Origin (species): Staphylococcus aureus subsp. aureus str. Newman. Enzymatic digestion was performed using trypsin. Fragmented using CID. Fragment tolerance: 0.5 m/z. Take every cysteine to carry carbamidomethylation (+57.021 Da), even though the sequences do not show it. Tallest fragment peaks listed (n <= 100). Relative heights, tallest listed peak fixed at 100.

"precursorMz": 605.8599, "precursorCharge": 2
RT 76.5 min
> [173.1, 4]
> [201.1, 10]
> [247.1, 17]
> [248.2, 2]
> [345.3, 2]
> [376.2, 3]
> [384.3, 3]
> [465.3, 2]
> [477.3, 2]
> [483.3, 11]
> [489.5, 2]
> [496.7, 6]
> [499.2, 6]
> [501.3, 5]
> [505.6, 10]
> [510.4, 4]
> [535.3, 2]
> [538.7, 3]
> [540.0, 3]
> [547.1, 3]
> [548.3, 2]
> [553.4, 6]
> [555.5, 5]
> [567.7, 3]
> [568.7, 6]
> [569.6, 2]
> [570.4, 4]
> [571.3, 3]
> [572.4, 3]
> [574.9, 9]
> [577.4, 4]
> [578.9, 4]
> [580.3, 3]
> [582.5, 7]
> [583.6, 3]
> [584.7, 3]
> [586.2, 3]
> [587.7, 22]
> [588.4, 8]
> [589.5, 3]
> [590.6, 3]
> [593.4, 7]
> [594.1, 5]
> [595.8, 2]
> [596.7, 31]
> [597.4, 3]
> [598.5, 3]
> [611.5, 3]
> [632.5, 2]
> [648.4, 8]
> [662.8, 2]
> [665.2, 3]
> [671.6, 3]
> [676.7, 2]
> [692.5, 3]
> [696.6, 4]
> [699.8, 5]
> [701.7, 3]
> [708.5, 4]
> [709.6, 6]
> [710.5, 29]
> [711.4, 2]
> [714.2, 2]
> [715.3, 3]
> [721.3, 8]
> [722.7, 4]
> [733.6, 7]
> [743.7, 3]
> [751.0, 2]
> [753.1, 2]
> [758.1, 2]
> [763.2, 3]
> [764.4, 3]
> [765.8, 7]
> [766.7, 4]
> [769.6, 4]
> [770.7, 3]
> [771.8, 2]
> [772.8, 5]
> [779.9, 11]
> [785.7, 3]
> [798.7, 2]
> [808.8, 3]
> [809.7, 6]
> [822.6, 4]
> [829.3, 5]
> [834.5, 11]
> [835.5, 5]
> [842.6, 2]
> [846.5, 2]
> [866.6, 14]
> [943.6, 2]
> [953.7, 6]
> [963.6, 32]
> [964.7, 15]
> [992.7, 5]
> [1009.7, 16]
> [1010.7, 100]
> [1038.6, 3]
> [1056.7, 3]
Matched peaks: 1010.7 y10, 596.7 p-H2O++, 710.5 y6, 866.6 y8, 483.3 b6-H2O, 201.1 b2, 582.5 b7-H2O, 809.7 y7, 953.7 y9, 501.3 b6, 510.4 y4, 1056.7 b11, 583.6 b7-H2O iso1, 384.3 b5-H2O, 611.5 y5, 692.5 y6-H2O, 1038.6 b11-H2O, 711.4 y6 iso1, 345.3 b4, 943.6 b10
Leading candidate: TVGSGVVTEIIK[Label:13C(6)15N(2)]
Assignment confidence: 0.99
Mods: a heavy SILAC label on K12
Theoretical neutral mass: 1209.7060 Da
Error: -0.6 ppm
Intensity explained: 38%
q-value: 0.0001
Source protein: Elongation factor Tu (tuf, A6QEK0)
Position in protein: 383-394
Taxon: Staphylococcus aureus
Observed mass: 1209.705 Da